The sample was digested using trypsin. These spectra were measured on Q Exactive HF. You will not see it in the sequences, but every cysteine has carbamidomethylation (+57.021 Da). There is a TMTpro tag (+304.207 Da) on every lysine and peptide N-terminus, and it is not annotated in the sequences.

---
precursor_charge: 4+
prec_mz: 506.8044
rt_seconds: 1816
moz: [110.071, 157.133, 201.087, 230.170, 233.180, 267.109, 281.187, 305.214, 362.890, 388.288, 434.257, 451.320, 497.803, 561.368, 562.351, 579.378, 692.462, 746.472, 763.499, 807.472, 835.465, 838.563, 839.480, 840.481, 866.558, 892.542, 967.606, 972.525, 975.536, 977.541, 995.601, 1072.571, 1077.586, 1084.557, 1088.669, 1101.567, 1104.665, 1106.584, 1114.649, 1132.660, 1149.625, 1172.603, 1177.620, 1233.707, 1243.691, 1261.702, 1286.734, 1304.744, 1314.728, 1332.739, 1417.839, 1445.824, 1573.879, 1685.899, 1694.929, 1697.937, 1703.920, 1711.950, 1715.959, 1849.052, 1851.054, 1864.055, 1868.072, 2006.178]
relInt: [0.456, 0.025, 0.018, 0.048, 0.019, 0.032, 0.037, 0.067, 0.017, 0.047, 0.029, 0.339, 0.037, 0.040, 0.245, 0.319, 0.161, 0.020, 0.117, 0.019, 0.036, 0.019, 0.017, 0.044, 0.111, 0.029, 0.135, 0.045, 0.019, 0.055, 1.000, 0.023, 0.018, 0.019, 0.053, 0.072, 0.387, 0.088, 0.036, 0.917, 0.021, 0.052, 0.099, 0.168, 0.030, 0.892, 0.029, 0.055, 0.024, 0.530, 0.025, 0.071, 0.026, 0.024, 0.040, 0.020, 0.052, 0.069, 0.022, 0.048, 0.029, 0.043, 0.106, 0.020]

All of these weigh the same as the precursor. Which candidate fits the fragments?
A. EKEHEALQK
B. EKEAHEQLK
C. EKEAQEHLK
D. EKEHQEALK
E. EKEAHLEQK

A, peptide EKEHEALQK.

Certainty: confident
Explained peaks: 451.320: y(1) | 579.378: y(2) | 692.462: y(3) | 763.499: y(4) | 892.542: y(5) | 434.257: b(1) | 866.558: b(2) | 995.601: b(3) | 1132.660: b(4) | 1261.702: b(5) | 1332.739: b(6) | 1445.824: b(7) | 1573.879: b(8) | 561.368: y(2)-H2O | 562.351: y(2)-NH3 | 746.472: y(4)-NH3 | 1114.649: b(4)-H2O | 1243.691: b(5)-H2O | 1314.728: b(6)-H2O | 838.563: a(2) | 967.606: a(3) | 1104.665: a(4) | 1233.707: a(5) | 1304.744: a(6) | 201.087: internal-EA | 267.109: internal-EH | 110.071: immonium H | 305.214: tag ion